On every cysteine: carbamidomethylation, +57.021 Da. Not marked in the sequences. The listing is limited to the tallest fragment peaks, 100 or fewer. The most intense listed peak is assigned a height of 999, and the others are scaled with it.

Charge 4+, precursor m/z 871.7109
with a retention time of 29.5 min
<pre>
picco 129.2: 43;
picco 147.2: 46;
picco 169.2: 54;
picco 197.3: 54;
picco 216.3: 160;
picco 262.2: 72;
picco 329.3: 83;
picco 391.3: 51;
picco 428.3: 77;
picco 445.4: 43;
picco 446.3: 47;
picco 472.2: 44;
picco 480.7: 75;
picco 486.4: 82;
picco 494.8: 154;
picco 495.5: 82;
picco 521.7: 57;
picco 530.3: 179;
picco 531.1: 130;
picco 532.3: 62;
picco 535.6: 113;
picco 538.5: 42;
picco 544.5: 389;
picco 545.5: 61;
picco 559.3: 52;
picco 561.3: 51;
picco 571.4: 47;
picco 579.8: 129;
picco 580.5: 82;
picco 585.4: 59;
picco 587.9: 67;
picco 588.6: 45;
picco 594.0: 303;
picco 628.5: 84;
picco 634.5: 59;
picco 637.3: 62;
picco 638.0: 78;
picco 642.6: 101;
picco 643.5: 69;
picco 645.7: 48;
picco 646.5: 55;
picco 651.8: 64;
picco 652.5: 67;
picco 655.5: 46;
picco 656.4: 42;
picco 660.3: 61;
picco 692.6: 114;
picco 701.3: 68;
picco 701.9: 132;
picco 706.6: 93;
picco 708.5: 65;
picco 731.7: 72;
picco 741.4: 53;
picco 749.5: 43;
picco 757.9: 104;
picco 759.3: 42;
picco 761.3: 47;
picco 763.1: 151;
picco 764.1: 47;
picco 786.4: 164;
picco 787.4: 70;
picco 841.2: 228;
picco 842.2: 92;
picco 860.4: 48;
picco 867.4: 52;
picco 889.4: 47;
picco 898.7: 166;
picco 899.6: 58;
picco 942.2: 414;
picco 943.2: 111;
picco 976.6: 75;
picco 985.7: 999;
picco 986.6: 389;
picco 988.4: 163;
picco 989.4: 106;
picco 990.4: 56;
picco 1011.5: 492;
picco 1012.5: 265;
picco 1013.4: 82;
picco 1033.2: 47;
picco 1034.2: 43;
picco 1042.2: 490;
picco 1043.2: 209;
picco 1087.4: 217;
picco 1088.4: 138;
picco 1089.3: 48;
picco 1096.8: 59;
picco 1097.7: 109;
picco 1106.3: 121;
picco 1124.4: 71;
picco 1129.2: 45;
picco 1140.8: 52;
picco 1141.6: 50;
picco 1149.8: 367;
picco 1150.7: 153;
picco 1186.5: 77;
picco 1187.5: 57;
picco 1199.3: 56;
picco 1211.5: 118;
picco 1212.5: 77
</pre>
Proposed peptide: VPDGYKAEQVVSQLSSDGVLTVSIPKPQAVEDK (99%)
Matched intensity: 54% | Bond coverage: 18 of 32 | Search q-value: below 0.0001 | From protein: Heat shock protein 26 (Hsp26, P02517) | Protein positions: 138-170 | Protein's organism: Drosophila melanogaster | Observed mass: 3482.814 Da | Order not fixed by the main ion series: V1-P2, D3-K6, A7-E8, G18-V19, T21-V22, P25-K26, P27-Q28, A29-K33
Assigned peaks: 197.3 (b2); 472.2 (y4-H2O); 494.8 (b9^2); 544.5 (b10^2); 561.3 (y5); 594.0 (b11^2); 628.5 (y18^3 or b12-H2O^2); 660.3 (b6); 706.6 (y13^2); 757.9 (b14^2); 763.1 (y14^2); 786.4 (y7); 787.4 (y7 13C); 841.2 (y16^2); 860.4 (b8); 898.7 (y17^2); 942.2 (y18^2 or y27^3); 985.7 (y19^2); 988.4 (b9); 989.4 (b9 13C); 1011.5 (y9); 1012.5 (y9 13C); 1042.2 (y20^2); 1087.4 (b10 or b21^2); 1106.3 (y21^2); 1124.4 (y10); 1149.8 (y22^2); 1186.5 (b11); 1187.5 (b11 13C); 1199.3 (y23^2); 1211.5 (y11); 1212.5 (y11 13C)

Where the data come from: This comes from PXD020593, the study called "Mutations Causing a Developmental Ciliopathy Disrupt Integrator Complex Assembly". Organisms in this study: Drosophila melanogaster and Homo sapiens. Experimental condition: strain: S2. The sample was digested using trypsin. Acquisition instrument: Orbitrap Fusion. Fragment masses are of low resolution, good to about 0.5 m/z.